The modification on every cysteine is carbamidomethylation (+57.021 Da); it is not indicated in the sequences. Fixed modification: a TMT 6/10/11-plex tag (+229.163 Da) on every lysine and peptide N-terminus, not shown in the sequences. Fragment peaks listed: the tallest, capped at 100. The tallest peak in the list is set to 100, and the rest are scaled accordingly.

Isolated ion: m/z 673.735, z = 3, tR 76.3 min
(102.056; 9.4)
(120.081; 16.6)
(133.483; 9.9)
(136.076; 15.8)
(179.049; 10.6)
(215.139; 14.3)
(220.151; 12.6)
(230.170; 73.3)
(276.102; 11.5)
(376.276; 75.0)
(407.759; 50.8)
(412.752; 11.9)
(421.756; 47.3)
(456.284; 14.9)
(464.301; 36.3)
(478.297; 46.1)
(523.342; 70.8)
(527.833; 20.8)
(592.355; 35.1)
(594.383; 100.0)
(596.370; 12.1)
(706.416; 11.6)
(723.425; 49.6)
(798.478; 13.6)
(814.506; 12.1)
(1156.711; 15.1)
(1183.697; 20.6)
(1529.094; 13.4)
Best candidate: RLNQTLVEIEAFK [99%]
PTMs: only the fixed ones
Monoisotopic mass: 2018.1930 Da
Intensity explained: 73%
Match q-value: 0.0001
Precursor neutral mass: 2018.183 Da
Explained peaks: {"E immonium": 102.056, "F immonium": 120.081, "int(TL)": 215.139, "tag ion": 230.170, "y1": 376.276, "b5-H2O^2": 412.752, "b5^2": 421.756, "b6^2": 478.297, "y2": 523.342, "b7^2": 527.833, "b8^2": 592.355, "y3": 594.383, "b3-NH3": 596.370, "y4": 723.425, "b8": 1183.697}

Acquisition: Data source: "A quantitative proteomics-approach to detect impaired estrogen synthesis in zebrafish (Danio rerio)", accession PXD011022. Sample source (organism): Danio rerio. The sample: material: liver; time: 21 days exposure. The proteins were cleaved with trypsin. Source instrument: Q Exactive.